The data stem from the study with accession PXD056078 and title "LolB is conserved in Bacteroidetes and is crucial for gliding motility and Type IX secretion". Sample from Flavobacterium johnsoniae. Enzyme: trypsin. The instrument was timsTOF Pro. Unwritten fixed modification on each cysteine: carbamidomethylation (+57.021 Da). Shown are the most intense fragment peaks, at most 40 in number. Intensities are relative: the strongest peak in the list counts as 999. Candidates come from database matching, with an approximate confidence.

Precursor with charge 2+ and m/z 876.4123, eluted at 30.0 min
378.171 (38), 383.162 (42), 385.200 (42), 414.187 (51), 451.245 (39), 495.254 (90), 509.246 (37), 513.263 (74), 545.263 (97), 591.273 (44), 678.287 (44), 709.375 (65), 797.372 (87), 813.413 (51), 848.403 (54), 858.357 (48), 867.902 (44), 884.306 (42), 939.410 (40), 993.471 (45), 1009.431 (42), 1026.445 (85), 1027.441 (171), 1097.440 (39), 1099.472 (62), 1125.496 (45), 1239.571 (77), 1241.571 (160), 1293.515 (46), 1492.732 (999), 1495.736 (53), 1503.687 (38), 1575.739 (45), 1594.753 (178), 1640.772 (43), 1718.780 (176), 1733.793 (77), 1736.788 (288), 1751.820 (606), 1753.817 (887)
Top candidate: GTTPGVNVSFNSGNMNR
Confidence: highly likely
Molecular formula: C71H114N24O26S
Error: +2.5 ppm
Share of listed intensity explained: 26%
Bonds covered: 7 of 16
Protein match: TonB-linked outer membrane protein, SusC/RagA family (SAMN05444388_102376, A0A1M5J463)
Position in protein: 143-159
Neutral mass: 1750.810 Da
Cleavage: one end was not made by the enzyme
Residues the ladder does not order: G1-T2, T3-V6, F10-N11, G13-R17
Peaks accounted for:
378.171 38 ?
383.162 42 ?
385.200 42 ?
414.187 51 ?
451.245 39 ?
495.254 90 b6-18
509.246 37 ?
513.263 74 b6
545.263 97 ?
591.273 44 y5
678.287 44 y6
709.375 65 ?
797.372 87 y15(2+)
813.413 51 b9
848.403 54 ?
858.357 48 ?
867.902 44 p-17(2+)
884.306 42 ?
939.410 40 y8
993.471 45 ?
1009.431 42 y9-17
1026.445 85 y9
1027.441 171 ?
1097.440 39 ?
1099.472 62 ?
1125.496 45 y10
1239.571 77 y11
1241.571 160 ?
1293.515 46 ?
1492.732 999 ?
1495.736 53 ?
1503.687 38 ?
1575.739 45 y15-18
1594.753 178 ?
1640.772 43 ?
1718.780 176 ?
1733.793 77 ?
1736.788 288 ?
1751.820 606 p
1753.817 887 ?